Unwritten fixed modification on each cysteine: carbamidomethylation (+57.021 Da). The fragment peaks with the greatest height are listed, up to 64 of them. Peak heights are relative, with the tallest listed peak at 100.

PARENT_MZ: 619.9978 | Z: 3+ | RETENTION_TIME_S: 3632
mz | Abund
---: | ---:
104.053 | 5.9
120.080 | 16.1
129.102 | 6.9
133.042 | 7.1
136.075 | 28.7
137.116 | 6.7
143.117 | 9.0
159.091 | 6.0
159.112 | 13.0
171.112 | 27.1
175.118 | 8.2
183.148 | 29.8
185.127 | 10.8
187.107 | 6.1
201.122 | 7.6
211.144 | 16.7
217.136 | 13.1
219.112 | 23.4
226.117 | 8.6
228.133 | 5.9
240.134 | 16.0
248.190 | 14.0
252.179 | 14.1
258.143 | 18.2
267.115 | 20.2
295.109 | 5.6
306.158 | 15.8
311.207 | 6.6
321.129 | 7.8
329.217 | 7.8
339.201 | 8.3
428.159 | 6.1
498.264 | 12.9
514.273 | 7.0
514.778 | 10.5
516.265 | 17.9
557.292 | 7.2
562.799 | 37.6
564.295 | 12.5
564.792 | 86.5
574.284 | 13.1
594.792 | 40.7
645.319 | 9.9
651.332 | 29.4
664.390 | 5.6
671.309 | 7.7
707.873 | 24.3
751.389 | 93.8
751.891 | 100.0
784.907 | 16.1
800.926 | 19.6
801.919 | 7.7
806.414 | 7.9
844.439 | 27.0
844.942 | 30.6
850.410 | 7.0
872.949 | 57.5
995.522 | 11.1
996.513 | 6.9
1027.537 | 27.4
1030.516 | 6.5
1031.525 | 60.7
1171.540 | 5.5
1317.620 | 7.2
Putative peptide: LGSVSLIPLRGSENEMR - confident
Molecular formula: C78H136N24O26S
Precursor mass error: -3.4 ppm
Taxon: Homo sapiens
Precursor neutral mass: 1856.972 Da
Order not shown by the fragments: P8-E15
Explained peaks: 104.053: imm(M) | 143.117: a2 | 171.112: b2 | 175.118: y1 | 240.134: b3-H2O | 258.143: b3 | 306.158: y2 | 339.201: b4-H2O | 594.792: y10++ | 651.332: y11++ | 707.873: y12++ | 751.389: y13++ | 751.891: y13++ iso1 | 800.926: y14++ | 844.439: y15++ | 844.942: y15++ iso1 | 872.949: y16++ | 1171.540: y10-NH3

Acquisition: Origin (species): Homo sapiens. Recorded for this sample: extract: whole proteome; method: triplex SILAC (light/medium/heavy), basic reversed-phase fractionation, Q Exactive; silac mix: light lenalidomide 1 uM, medium lenalidomide 10 uM, heavy DMSO; fraction: 17. Proteins were cut into peptides with trypsin. Peptides were fragmented with HCD.